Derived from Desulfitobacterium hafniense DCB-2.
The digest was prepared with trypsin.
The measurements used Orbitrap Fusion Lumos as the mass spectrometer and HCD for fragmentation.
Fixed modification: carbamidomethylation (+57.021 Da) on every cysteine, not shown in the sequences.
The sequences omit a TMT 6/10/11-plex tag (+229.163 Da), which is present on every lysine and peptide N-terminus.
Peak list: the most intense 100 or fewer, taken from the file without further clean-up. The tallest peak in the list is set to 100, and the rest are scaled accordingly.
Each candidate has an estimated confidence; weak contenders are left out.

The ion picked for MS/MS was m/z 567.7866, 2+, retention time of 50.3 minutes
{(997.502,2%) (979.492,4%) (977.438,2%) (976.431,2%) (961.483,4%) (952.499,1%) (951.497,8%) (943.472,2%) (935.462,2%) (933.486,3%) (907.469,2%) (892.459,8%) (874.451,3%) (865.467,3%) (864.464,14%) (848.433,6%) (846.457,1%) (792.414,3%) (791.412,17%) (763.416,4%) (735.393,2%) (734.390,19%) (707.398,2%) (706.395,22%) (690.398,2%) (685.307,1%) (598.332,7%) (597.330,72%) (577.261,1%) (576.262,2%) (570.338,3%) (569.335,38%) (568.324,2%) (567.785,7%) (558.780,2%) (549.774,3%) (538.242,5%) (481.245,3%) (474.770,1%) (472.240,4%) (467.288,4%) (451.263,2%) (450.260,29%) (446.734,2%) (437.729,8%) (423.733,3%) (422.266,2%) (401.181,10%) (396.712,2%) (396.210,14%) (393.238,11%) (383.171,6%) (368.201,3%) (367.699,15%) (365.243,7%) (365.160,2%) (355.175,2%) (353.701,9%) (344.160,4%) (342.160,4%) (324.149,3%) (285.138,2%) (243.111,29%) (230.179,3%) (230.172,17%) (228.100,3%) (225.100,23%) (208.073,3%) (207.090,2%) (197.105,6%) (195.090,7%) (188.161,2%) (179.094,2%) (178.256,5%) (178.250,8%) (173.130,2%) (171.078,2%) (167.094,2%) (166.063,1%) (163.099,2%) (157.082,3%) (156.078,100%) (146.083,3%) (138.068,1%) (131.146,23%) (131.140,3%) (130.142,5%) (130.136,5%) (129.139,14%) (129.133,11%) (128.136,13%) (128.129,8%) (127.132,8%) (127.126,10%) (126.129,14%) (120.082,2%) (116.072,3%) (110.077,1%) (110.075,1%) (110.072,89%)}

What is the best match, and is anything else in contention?
YGFHGTSH
Probability correct: 99%

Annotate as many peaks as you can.
110.072: imm H
120.082: imm F
126.129: reporter ion
127.126: reporter ion
127.132: reporter ion
128.129: reporter ion
128.136: reporter ion
129.133: reporter ion
129.139: reporter ion
130.136: reporter ion
130.142: reporter ion
131.140: reporter ion
131.146: reporter ion
138.068: y1-H2O
156.078: y1
157.082: y1 13C
167.094: internal-HG-CO
195.090: internal-HG
225.100: y2-H2O
230.172: cleaved tag
243.111: y2
285.138: internal-FH
342.160: internal-GFH
344.160: y3
365.243: a1
367.699: b4^2
368.201: b4^2 13C
383.171: y4-H2O
393.238: b1
396.210: b5^2
396.712: b5^2 13C
401.181: y4
422.266: a2
437.729: b6-H2O^2
446.734: b6^2
450.260: b2
451.263: b2 13C
481.245: b7-H2O^2
538.242: y5
558.780: p-H2O^2
567.785: p^2
597.330: b3
598.332: b3 13C
685.307: y6
706.395: a4
707.398: a4 13C
734.390: b4
735.393: b4 13C
763.416: a5
791.412: b5
792.414: b5 13C
864.464: a6
865.467: a6 13C
874.451: b6-H2O
892.459: b6
951.497: a7
952.499: a7 13C
961.483: b7-H2O
979.492: b7

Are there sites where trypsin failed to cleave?
None were missed.

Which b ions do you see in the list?
b1, b2, b3, b4, b5, b6 and b7.

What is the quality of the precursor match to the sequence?
Theoretical m/z 567.7801; mass error +11.4 ppm.

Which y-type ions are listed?
y1, y2, y3, y4, y5 and y6.